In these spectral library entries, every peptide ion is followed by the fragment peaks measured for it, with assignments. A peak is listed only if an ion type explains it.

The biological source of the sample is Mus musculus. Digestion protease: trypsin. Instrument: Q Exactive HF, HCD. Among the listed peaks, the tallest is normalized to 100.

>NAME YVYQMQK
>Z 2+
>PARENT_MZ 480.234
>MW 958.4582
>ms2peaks
129.102 [35] "y(1)-H2O"
130.086 [10] "y(1)-NH3"
136.075 [100] "imm Y"
147.112 [14] "y(1)"
235.143 [42] "a(2)"
257.160 [6] "y(2)-H2O"
258.143 [8] "y(2)-NH3"
260.105 [5] "internal QM"
263.138 [5] "b(2)"
275.170 [5] "y(2)"
292.128 [16] "internal YQ"
391.195 [3] "internal VYQ"
406.210 [13] "y(3)"
423.166 [4] "internal YQM"
517.242 [5] "y(4)-NH3"
534.270 [3] "y(4)"
697.330 [17] "y(5)"
796.395 [4] "y(6)"
//
P(correct): 0.99

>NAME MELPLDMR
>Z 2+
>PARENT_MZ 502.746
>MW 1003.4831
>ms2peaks
158.092 [5] "y(1)-NH3"
175.118 [24] "y(1)"
183.148 [12] "internal LP-CO"
201.122 [5] "internal LD-CO"
211.143 [6] "internal LP"
215.139 [6] "internal EL-CO"
229.118 [2] "internal LD"
233.094 [77] "a(2)"
243.133 [4] "internal EL"
247.073 [2] "internal DM"
261.089 [94] "b(2)"
289.132 [5] "y(2)-NH3"
306.158 [100] "y(2)"
316.164 [15] "y(5)^2"
326.171 [14] "internal PLD"
374.173 [5] "b(3)"
404.158 [4] "y(3)-NH3"
421.184 [10] "y(3)"
534.267 [10] "y(4)"
614.296 [5] "y(5)-NH3"
631.320 [84] "y(5)"
744.405 [30] "y(6)"
855.438 [2] "y(7)-H2O"
873.447 [11] "y(7)"
//
P(correct): 0.99

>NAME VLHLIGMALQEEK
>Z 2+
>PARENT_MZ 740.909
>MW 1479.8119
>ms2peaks
129.102 [48] "y(1)-H2O"
130.086 [14] "y(1)-NH3"
147.112 [25] "y(1)"
185.164 [20] "a(2)"
213.159 [13] "b(2)"
258.144 [15] "y(2)-H2O"
350.219 [100] "b(3)"
387.187 [6] "y(3)-H2O"
405.195 [12] "y(3)"
435.305 [6] "a(4)"
463.303 [31] "b(4)"
516.225 [7] "y(4)-NH3"
533.253 [8] "y(4)"
634.837 [18] "y(11)^2"
646.335 [7] "y(5)"
717.373 [7] "y(6)"
905.434 [51] "y(8)"
1018.522 [52] "y(9)"
1131.600 [25] "y(10)"
//
P(correct): 0.99

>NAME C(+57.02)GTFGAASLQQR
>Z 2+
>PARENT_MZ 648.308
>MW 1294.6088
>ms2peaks
120.081 [23] "imm F"
129.066 [3] "internal GA"
133.042 [14] "a(1)"
141.064 [2] "internal GT-H2O"
158.091 [3] "y(1)-NH3"
159.075 [4] "internal GT"
175.119 [27] "y(1)"
190.063 [5] "a(2)"
205.096 [3] "internal FG"
218.058 [35] "b(2)"
286.149 [5] "y(2)-NH3"
301.095 [31] "b(3)-H2O"
303.176 [4] "y(2)"
319.106 [70] "b(3)"
431.232 [15] "y(3)"
544.319 [5] "y(4)"
568.288 [3] "y(11)^2"
576.218 [5] "b(6)-H2O"
631.353 [33] "y(5)"
702.385 [41] "y(6)"
773.421 [32] "y(7)"
830.444 [100] "y(8)"
977.513 [50] "y(9)"
1078.556 [16] "y(10)"
1135.576 [5] "y(11)"
//
P(correct): 0.99